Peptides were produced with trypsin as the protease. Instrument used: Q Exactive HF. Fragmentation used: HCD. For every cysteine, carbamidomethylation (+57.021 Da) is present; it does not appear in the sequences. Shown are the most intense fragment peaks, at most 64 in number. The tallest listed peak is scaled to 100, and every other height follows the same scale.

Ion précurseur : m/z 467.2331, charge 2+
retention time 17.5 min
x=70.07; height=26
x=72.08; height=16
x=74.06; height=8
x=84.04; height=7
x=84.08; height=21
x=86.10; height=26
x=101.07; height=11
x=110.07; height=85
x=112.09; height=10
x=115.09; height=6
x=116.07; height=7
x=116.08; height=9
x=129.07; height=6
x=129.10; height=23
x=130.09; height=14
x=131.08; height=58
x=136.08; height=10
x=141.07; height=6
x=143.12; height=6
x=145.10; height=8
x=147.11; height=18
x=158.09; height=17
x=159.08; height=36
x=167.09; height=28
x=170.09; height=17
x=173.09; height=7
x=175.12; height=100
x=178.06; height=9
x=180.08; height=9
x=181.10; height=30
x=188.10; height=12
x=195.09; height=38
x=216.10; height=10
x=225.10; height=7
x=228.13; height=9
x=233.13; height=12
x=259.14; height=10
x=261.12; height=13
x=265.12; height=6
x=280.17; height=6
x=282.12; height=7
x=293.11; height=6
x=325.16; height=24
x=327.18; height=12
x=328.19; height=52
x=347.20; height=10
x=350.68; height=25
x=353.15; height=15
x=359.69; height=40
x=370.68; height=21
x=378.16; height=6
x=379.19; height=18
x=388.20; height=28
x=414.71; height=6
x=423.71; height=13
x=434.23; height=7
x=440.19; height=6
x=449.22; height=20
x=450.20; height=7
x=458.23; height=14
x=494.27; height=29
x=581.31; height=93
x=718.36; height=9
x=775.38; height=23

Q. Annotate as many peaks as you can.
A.
* 175.12 = y1 +R
* 347.20 = y3 +AT
* 494.27 = y4 +F
* 581.31 = y5 +S
* 718.36 = y6 +H
* 359.69 = y6 2+
* 775.38 = y7 +G
* 388.20 = y7 2+
* 423.71 = y8 2+ +A
* 159.08 = b2 +SA
* 216.10 = b3 +G
* 353.15 = b4 +H
* 440.19 = b5 +S
* 158.09 = y1-NH3
* 259.14 = y2-NH3
* 350.68 = y6-H2O 2+
* 379.19 = y7-H2O 2+
* 414.71 = y8-H2O 2+
* 141.07 = b2-H2O
* 131.08 = a2
* 188.10 = a3
* 325.16 = a4
* 458.23 = precursor-H2O 2+
* 101.07 = AG-CO internal
* 129.07 = AG internal
* 145.10 = AT-CO internal
* 167.09 = GH-CO internal
* 173.09 = AT internal
* 195.09 = GH internal
* 225.10 = HS internal
* 282.12 = GHS internal
* 74.06 = imm T
* 110.07 = imm H
* 112.09 = imm R-NH3

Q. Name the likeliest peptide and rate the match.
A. SAGHSFATR
P(correct): 99%
Next best: none